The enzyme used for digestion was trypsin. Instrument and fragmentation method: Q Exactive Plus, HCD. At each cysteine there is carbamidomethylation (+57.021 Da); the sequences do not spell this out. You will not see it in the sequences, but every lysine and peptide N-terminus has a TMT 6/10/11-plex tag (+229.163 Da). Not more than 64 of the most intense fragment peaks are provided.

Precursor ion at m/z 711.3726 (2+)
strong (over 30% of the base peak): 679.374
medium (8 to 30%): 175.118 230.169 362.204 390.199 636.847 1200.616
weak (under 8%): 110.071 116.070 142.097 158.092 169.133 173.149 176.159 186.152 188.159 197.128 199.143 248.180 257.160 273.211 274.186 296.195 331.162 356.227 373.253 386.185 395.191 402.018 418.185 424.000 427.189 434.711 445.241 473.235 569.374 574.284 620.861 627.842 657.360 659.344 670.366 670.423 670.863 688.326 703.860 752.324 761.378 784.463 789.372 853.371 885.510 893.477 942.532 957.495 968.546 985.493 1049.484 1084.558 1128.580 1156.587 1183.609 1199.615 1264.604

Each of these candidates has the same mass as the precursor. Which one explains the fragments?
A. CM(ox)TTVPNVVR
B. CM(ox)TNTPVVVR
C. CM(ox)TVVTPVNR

B - CM(ox)TNTPVVVR. b and y ions matched in the spectrum: 7 for A, 11 for B and 4 for C.

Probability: 99%
Matched peaks: 175.118 -> y1, 274.186 -> y2, 373.253 -> y3, 569.374 -> y5, 670.423 -> y6, 784.463 -> y7, 885.510 -> y8, 390.199 -> b1, 752.324 -> b4, 853.371 -> b5, 1049.484 -> b7, 158.092 -> y1-NH3, 257.160 -> y2-NH3, 356.227 -> y3-NH3, 968.546 -> y9-CH4SO, 473.235 -> b2-CH4SO, 574.284 -> b3-CH4SO, 688.326 -> b4-CH4SO, 789.372 -> b5-CH4SO, 985.493 -> b7-CH4SO, 1084.558 -> b8-CH4SO, 362.204 -> a1, 679.374 -> prec-CH4SO 2+, 296.195 -> internal PVV, 230.169 -> tag ion